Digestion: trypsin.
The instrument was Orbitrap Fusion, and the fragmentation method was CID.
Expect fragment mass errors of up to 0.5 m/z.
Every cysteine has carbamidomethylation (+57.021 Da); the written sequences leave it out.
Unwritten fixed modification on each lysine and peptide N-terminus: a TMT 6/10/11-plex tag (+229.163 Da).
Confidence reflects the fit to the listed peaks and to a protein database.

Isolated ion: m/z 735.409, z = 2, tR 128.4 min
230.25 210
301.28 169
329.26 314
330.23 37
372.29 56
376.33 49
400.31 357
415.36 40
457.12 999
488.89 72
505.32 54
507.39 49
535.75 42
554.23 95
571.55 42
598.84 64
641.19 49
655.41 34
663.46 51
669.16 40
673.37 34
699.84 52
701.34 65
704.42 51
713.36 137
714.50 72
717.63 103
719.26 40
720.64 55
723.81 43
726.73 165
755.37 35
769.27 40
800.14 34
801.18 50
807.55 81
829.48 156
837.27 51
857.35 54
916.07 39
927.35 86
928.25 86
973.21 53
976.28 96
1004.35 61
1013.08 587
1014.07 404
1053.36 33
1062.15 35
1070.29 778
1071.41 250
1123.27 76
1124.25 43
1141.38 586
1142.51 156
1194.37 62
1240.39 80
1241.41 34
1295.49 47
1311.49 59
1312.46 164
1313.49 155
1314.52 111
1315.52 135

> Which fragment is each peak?
301.28 is a1+, 329.26 is b1+, 372.29 is a2+, 400.31 is b2+, 535.75 is y9++, 554.23 is b4+, 641.19 is y5+, 673.37 is a5+, 701.34 is b5+, 769.27 is y6+, 829.48 is b6+, 976.28 is b7+, 1053.36 is y9-NH3+, 1070.29 is y9+, 1071.41 is y9+ M+1, 1141.38 is y10+, 1142.51 is y10+ M+1, 1194.37 is b9+, 1295.49 is b10+

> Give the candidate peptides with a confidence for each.
VAPGFQFFATR
P(correct): 99%
Other possibilities: none found

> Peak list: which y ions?
y5, y6, y9 and y10.

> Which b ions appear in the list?
b1, b2, b4, b5, b6, b7, b9 and b10.

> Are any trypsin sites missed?
Zero missed sites.

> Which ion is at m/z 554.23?
m/z 554.23 = b4+; the first 4 residues (VAPG), charge 1+.